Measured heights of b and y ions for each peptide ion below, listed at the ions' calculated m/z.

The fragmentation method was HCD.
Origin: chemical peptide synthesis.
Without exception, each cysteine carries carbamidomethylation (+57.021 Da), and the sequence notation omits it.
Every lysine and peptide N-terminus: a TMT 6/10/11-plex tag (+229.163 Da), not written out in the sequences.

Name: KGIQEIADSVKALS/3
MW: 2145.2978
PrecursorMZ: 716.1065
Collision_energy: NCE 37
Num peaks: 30
219.134 2 y2+
294.218 5 b1++
322.728 11 b2++
379.270 19 b3++
443.300 35 b4++
507.821 100 b5++
564.363 30 b6++
587.428 6 b1+
599.882 15 b7++
644.450 3 b2+
647.429 16 y4+
657.395 39 b8++
700.911 16 b9++
746.497 6 y5+
750.445 4 b10++
757.534 4 b3+
833.529 14 y6+
885.592 3 b4+
929.074 2 b11++
948.556 8 y7+
1014.635 6 b5+
1019.593 12 y8+
1127.719 2 b6+
1132.677 4 y9+
1198.756 1 b7+
1261.720 2 y10+
1313.783 3 b8+
1389.779 1 y11+
1400.815 1 b9+
1499.883 1 b10+

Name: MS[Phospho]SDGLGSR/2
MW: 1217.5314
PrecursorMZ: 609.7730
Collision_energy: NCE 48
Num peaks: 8
175.119 56 y1+
262.151 8 y2+
319.172 10 y3+
361.211 23 b1+
489.278 100 y5+
604.305 3 y6+
691.337 5 y7+
730.268 2 b4+

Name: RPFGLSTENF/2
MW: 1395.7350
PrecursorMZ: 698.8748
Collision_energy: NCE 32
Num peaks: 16
166.086 17 y1+
280.129 22 y2+
386.271 25 b1+
400.753 8 b5++
444.269 10 b6++
494.793 19 b7++
559.314 100 b8++
616.335 97 b9++
630.393 6 b3+
687.414 7 b4+
800.498 12 b5+
887.530 12 b6+
988.578 10 b7+
1011.478 7 y9+
1117.620 39 b8+
1231.663 8 b9+

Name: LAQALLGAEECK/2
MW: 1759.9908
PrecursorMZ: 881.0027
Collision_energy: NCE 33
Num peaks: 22
343.254 76 b1+
376.276 100 y1+
414.291 47 b2+
536.306 25 y2+
542.350 47 b3+
613.387 58 b4+
665.349 24 y3+
726.471 59 b5+
794.392 19 y4+
839.555 53 b6+
865.429 18 y5+
896.577 14 b7+
922.450 81 y6+
967.614 13 b8+
1035.534 43 y7+
1096.656 10 b9+
1148.618 23 y8+
1219.655 27 y9+
1225.699 12 b10+
1347.714 15 y10+
1385.730 20 b11+
1418.751 28 y11+

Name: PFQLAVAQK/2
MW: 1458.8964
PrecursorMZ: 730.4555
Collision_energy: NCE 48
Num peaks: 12
327.223 6 b1+
376.276 42 y1+
474.291 59 b2+
504.334 16 y2+
575.371 31 y3+
602.350 100 b3+
674.440 8 y4+
715.434 45 b4+
745.477 8 y5+
786.471 35 b5+
858.561 4 y6+
885.540 7 b6+